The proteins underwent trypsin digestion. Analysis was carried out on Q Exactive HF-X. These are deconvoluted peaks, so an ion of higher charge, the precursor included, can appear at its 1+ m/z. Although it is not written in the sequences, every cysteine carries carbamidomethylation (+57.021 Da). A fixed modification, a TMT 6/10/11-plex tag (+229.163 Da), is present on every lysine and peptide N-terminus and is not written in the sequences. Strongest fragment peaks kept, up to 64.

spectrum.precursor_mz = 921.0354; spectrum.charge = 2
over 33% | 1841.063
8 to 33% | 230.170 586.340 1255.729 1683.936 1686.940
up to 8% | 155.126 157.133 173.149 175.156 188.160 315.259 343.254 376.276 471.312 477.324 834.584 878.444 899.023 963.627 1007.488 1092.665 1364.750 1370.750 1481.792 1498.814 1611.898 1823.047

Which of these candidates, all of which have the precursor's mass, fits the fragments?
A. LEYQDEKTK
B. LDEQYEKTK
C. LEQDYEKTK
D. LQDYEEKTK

D

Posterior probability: 0.99
Ions assigned:
- 230.170: cleaved tag
- 315.259: a1
- 343.254: b1
- 376.276: y1
- 471.312: b2
- 477.324: y2
- 586.340: b3
- 834.584: y3
- 878.444: b5
- 963.627: y4
- 1007.488: b6
- 1092.665: y5
- 1255.729: y6
- 1364.750: b7
- 1370.750: y7
- 1481.792: y8-NH3
- 1498.814: y8
- 1841.063: precursor